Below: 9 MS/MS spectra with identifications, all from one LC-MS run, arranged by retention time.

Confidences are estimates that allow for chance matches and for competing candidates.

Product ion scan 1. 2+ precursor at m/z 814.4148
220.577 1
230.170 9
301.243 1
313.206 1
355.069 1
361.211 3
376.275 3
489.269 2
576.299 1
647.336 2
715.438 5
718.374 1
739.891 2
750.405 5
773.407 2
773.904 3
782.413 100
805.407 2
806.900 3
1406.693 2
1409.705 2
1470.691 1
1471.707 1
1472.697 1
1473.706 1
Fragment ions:
- 376.275: y1+
- 361.211: b1+
- 489.269: b2+
- 576.299: b3+
- 647.336: b4+
- 718.374: b5+
- 805.407: b6+
- 782.413: precursor-CH4SO++
- 230.170: whole tag
Shortlist:
1) [TMT6plex]-MQSAASGENM[Oxidation]K[TMT6plex] (very likely)
Mass error: +2.4 ppm
Bonds covered: 7 of 10
Observed mass: 1626.815 Da

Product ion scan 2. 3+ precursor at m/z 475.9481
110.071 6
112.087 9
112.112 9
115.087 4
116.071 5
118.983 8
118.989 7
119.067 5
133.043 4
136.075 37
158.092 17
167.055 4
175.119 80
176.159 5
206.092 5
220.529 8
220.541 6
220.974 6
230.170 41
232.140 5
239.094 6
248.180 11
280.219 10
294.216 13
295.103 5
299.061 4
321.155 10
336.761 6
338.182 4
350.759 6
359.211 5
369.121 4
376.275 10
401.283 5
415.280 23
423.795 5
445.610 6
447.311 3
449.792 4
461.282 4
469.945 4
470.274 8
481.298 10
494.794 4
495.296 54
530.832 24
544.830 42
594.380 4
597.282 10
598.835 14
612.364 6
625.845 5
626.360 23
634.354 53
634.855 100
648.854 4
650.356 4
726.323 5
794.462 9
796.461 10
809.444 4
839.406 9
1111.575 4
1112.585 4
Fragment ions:
- 175.119: y1+
- 338.182: y2+
- 597.282: y4+
- 726.323: y5+
- 839.406: y6+
- 294.216: b1++
- 350.759: b2++
- 415.280: b3++
- 495.296: b4++
- 544.830: b5++
- 626.360: b6++
- 158.092: y1-NH3+
- 321.155: y2-NH3+
- 469.945: precursor-H2O+++
- 470.274: precursor-NH3+++
- 112.087: imm. R-NH3
- 133.043: imm. C(cam)
- 136.075: imm. Y
- 230.170: whole tag
Shortlist:
1) [TMT6plex]-K[TMT6plex]LEC[Carbamidomethyl]VYR (near certain)
Mass error: +0.6 ppm
Bonds covered: 6 of 6
Observed mass: 1424.822 Da

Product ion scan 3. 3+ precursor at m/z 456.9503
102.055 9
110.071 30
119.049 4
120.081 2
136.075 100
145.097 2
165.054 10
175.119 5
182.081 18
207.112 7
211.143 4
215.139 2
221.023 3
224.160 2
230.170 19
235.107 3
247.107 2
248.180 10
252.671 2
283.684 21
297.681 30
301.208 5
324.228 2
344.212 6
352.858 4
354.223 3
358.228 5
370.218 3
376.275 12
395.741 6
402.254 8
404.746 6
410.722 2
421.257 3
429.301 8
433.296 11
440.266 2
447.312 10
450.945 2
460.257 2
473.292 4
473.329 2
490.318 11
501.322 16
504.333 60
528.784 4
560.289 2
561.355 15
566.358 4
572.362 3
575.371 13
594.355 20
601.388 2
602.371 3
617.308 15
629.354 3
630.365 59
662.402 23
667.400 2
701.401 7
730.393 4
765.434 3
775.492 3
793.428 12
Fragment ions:
- 376.275: y1+
- 490.318: y2+
- 561.355: y3+
- 662.402: y4+
- 775.492: y5+
- 344.212: b1+
- 594.355: b3+
- 297.681: b3++
- 354.223: b4++
- 404.746: b5++
- 440.266: b6++
- 473.292: y2-NH3+
- 395.741: b5-H2O++
- 429.301: a2+
- 566.358: a3+
- 450.945: precursor-H2O+++
- 110.071: imm. H
- 230.170: whole tag
Shortlist:
1) [TMT6plex]-NLHITANK[TMT6plex] (near certain)
Mass error: -0.0 ppm
Bonds covered: 6 of 7
Observed mass: 1367.829 Da

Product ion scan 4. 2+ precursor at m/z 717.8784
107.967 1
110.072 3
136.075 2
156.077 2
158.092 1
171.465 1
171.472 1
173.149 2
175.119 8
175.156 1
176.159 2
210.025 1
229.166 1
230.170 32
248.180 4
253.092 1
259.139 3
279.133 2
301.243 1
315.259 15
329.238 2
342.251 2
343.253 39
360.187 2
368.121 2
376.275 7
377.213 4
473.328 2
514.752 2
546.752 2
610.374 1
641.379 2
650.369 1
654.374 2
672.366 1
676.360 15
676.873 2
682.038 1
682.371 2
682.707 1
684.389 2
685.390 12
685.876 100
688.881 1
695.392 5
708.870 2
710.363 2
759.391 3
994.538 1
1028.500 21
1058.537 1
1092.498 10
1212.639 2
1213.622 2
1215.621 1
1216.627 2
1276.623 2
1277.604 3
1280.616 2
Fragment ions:
- 175.119: y1+
- 377.213: y3+
- 676.360: y6+
- 1092.498: y10+
- 546.752: y10++
- 343.253: b1+
- 759.391: b5+
- 1058.537: b8+
- 158.092: y1-NH3+
- 259.139: y2-NH3+
- 360.187: y3-NH3+
- 1028.500: y10-CH4SO+
- 514.752: y10-CH4SO++
- 695.392: b5-CH4SO+
- 994.538: b8-CH4SO+
- 315.259: a1+
- 685.876: precursor-CH4SO++
- 708.870: precursor-H2O++
- 230.170: whole tag
Shortlist:
1) [TMT6plex]-LPGM[Oxidation]DGLETTR (very likely)
Mass error: +2.5 ppm
Bonds covered: 4 of 10
Observed mass: 1433.742 Da

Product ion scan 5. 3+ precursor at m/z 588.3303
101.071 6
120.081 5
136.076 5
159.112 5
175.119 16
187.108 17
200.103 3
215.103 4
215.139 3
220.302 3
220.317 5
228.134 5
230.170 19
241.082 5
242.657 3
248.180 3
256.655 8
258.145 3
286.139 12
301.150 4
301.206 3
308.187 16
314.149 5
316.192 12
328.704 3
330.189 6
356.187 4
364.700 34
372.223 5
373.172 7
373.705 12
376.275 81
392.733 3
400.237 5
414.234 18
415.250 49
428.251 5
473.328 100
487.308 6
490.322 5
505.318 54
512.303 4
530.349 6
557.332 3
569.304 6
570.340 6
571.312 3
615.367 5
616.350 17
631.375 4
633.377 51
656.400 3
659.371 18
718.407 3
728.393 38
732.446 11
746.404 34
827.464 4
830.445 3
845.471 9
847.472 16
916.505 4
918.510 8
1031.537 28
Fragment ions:
- 376.275: y1+
- 505.318: y2+
- 633.377: y3+
- 732.446: y4+
- 847.472: y5+
- 918.510: y6+
- 301.206: b1+
- 415.250: b2+
- 512.303: b3+
- 659.371: b4+
- 746.404: b5+
- 845.471: b6+
- 916.505: b7+
- 1031.537: b8+
- 487.308: y2-H2O+
- 615.367: y3-H2O+
- 616.350: y3-NH3+
- 308.187: y3-H2O++
- 830.445: y5-NH3+
- 728.393: b5-H2O+
- 827.464: b6-H2O+
- 631.375: a4+
- 718.407: a5+
- 159.112: internal-SV-CO
- 187.108: internal-SV
- 215.103: internal-DV
- 228.134: internal-VQ
- 258.145: internal-SVA
- 286.139: internal-VAD
- 373.172: internal-SVAD
- 101.071: imm. Q
- 120.081: imm. F
- 230.170: whole tag
Shortlist:
1) [TMT6plex]-ANPFSVADVQEK[TMT6plex] (near certain)
Mass error: +1.3 ppm
Bonds covered: 11 of 11
Observed mass: 1761.969 Da

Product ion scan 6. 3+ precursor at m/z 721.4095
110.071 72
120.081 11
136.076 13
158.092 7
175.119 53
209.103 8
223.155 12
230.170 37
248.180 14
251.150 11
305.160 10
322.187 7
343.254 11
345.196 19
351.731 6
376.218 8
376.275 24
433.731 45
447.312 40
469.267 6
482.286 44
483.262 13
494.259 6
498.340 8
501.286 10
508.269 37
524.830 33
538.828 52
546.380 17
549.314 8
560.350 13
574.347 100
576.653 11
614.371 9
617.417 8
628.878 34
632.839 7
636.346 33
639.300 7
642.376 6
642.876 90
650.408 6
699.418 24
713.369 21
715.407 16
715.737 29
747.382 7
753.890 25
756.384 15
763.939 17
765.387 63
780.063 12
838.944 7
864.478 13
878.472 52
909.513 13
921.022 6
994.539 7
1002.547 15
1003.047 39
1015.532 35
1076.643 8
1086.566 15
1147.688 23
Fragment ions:
- 175.119: y1+
- 322.187: y2+
- 549.314: y5+
- 636.346: y6+
- 765.387: y7+
- 878.472: y8+
- 1015.532: y9+
- 508.269: y9++
- 1086.566: y10+
- 909.513: y14++
- 345.196: b1+
- 351.731: b2++
- 482.286: b4++
- 1076.643: b5+
- 538.828: b5++
- 1147.688: b6+
- 574.347: b6++
- 642.876: b7++
- 699.418: b8++
- 763.939: b9++
- 864.478: b12++
- 921.022: b13++
- 158.092: y1-NH3+
- 305.160: y2-NH3+
- 747.382: y7-H2O+
- 715.407: precursor-H2O+++
- 715.737: precursor-NH3+++
- 209.103: internal-AH
- 223.155: internal-HI-CO
- 251.150: internal-HI
- 110.071: imm. H
- 120.081: imm. F
- 230.170: whole tag
Shortlist:
1) [TMT6plex]-DK[TMT6plex]FNLAHIESGGIFR (near certain)
Mass error: +0.8 ppm
Bonds covered: 12 of 14
Observed mass: 2161.207 Da

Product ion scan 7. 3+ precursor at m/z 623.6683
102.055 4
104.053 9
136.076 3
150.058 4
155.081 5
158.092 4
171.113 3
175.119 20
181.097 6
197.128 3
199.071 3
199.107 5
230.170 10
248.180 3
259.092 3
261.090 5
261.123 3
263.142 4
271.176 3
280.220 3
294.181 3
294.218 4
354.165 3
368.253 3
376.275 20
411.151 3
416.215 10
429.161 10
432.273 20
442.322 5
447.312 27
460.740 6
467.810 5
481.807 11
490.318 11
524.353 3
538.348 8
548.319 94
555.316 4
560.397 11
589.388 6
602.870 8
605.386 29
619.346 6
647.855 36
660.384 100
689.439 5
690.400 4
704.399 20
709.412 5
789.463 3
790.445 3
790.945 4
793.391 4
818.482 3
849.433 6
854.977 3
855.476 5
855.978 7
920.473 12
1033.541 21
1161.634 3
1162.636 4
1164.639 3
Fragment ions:
- 376.275: y1+
- 447.312: y2+
- 560.397: y3+
- 689.439: y4+
- 818.482: y5+
- 849.433: b7+
- 920.473: b8+
- 102.055: imm. E
- 104.053: imm. M
- 230.170: whole tag
Shortlist:
1) [TMT6plex]-SVMSASGAMEELAK[TMT6plex] (very likely)
Mass error: +2.2 ppm
Bonds covered: 7 of 13
Observed mass: 1867.983 Da

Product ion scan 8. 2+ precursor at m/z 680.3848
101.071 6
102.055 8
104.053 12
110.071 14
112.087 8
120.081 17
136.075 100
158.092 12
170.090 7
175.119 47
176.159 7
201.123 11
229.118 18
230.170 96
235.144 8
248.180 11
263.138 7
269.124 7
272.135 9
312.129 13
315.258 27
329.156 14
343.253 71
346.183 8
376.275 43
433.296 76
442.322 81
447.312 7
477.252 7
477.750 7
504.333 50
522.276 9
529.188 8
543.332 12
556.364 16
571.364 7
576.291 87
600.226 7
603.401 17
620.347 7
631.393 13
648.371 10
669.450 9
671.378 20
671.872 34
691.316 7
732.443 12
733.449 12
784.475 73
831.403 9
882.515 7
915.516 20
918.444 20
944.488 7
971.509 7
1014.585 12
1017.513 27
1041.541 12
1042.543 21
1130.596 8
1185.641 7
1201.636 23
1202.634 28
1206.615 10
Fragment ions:
- 175.119: y1+
- 346.183: y3+
- 576.291: y5+
- 691.316: y6+
- 918.444: y8+
- 1017.513: y9+
- 343.253: b1+
- 442.322: b2+
- 556.364: b3+
- 669.450: b4+
- 784.475: b5+
- 915.516: b6+
- 1014.585: b7+
- 1185.641: b9+
- 158.092: y1-NH3+
- 272.135: y2-NH3+
- 329.156: y3-NH3+
- 315.258: a1+
- 671.378: precursor-H2O++
- 671.872: precursor-NH3++
- 201.123: internal-LD-CO
- 229.118: internal-LD
- 104.053: imm. M
- 112.087: imm. R-NH3
- 230.170: whole tag
Shortlist:
1) [TMT6plex]-LVNLDMVGNR (near certain)
Mass error: +0.5 ppm
Bonds covered: 8 of 9
Observed mass: 1358.755 Da

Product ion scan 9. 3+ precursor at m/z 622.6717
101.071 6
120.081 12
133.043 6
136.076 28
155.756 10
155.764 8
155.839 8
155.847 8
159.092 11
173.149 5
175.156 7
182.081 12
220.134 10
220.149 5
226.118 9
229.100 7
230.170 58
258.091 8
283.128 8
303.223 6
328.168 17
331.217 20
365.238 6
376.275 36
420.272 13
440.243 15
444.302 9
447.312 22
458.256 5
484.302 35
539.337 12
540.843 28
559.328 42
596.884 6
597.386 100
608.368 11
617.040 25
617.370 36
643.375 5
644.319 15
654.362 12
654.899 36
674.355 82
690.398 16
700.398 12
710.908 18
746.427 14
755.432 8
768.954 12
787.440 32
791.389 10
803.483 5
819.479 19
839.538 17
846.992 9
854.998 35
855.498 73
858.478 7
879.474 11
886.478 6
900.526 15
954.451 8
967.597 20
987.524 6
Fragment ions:
- 376.275: y1+
- 539.337: y2+
- 654.362: y3+
- 879.474: y5+
- 440.243: y5++
- 643.375: b4+
- 700.398: b5+
- 886.478: b6+
- 987.524: b7+
- 858.478: a6+
- 101.071: imm. Q
- 136.076: imm. Y
- 159.092: imm. W
- 230.170: whole tag
Shortlist:
1) [TMT6plex]-GWIGGWTPQDYK[TMT6plex] (very likely)
Mass error: +2.9 ppm
Bonds covered: 7 of 11
Observed mass: 1864.993 Da

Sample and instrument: The sample was sourced from Oceanidesulfovibrio marinus. Recorded for this sample: run type: fraction series; strain: CS1; material: cells. Peptides were generated by digestion with trypsin. Spectra from Q Exactive Plus, fragmentation method HCD.